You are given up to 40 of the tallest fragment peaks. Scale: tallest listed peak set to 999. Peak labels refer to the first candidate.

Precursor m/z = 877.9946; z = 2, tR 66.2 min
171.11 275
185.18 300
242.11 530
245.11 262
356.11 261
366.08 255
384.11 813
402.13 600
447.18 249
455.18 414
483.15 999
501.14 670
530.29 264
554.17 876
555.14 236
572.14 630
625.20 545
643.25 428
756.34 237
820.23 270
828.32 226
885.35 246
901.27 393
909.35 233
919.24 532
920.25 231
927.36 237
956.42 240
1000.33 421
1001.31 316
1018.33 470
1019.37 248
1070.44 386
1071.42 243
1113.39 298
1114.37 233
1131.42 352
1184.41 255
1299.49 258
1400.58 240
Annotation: y4+ 530.29, y5+ +I 643.25, y6+ +L 756.34, y7+ +E 885.35, y8+ +A 956.42, y9+ +N 1070.44, y11+ +TQ 1299.49, y12+ +T 1400.58, y15++ +AAL 828.32, b2+ +VA 171.11, b3+ +A 242.11, y5-H2O+ 625.20, y9+ M+1 1071.42
Proposed peptide: VAALTTQNAELINQLR
How sure: 0.99
Share of listed intensity explained: 27% | Cleavages seen: 11 of 15 | Protein match: Uncharacterized protein (A0A913XKX3) | Protein positions: 11-26 | Species: Exaiptasia diaphana | Precursor neutral mass: 1753.975 Da | Order not fixed by the main ion series: T6-Q7, N13-R16

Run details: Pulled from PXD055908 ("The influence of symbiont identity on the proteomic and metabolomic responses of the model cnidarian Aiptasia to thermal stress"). The biological material was derived from Exaiptasia diaphana. Host fraction separated from symbionts by centrifugation, freeze-dried; proteins from metabolite-extraction pellet by filter-aided prep (SDC, reduction, alkylation, trypsin), C18 desalting; nanoLC C18 gradient, Orbitrap Fusion Lumos DDA top-20 HCD, ion-trap MS2. The sample: material: host tissue fraction (symbionts removed). Digestion protease: trypsin. Which instrument and fragmentation? Orbitrap Fusion Lumos and HCD. Fragment masses are of low resolution, good to about 0.5 m/z.